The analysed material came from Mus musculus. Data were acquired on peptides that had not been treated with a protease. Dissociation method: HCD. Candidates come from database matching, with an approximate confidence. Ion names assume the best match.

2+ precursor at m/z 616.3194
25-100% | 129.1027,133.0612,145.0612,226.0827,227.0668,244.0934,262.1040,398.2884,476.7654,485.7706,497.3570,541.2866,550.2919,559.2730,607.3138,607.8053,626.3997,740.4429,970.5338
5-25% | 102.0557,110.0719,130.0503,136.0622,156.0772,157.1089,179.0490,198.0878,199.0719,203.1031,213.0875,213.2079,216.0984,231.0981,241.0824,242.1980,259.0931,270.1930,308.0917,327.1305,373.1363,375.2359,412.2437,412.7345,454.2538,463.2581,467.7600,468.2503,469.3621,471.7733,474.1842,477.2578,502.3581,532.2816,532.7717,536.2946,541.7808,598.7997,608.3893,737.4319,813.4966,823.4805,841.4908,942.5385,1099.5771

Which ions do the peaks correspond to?
244.0934 is y2-H2O, 133.0612 is y1, 607.8053 is p-NH3++, 970.5338 is b8, 550.2919 is b9++, 626.3997 is b5, 485.7706 is b8++, 476.7654 is b8-H2O++, 740.4429 is b6, 497.3570 is b4, 262.1040 is y2, 607.3138 is p-H2O++, 541.2866 is b9-H2O++, 398.2884 is b3, 270.1930 is b2, 231.0981 is TE internal, 412.2437 is b7-H2O++, 541.7808 is b9-NH3++, 1099.5771 is b9, 477.2578 is b8-NH3++, 216.0984 is NT internal, 412.7345 is b7-NH3++, 259.0931 is EE internal, 841.4908 is b7, 241.0824 is EE-H2O internal, 942.5385 is a8, 823.4805 is b7-H2O, 469.3621 is a4, 102.0557 is E immonium, 198.0878 is NT-H2O internal, 608.3893 is b5-H2O, 242.1980 is a2, 203.1031 is TE-CO internal, 213.0875 is TE-H2O internal, 373.1363 is y3-H2O, 813.4966 is a7, 474.1842 is y4-H2O

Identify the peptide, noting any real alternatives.
- RIKVENTEEN, probability 99%

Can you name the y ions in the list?
y1 and y2.

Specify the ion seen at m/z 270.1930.
m/z: 270.1930 | Ion: b2 | Description: the first 2 residues (RI), charge 1+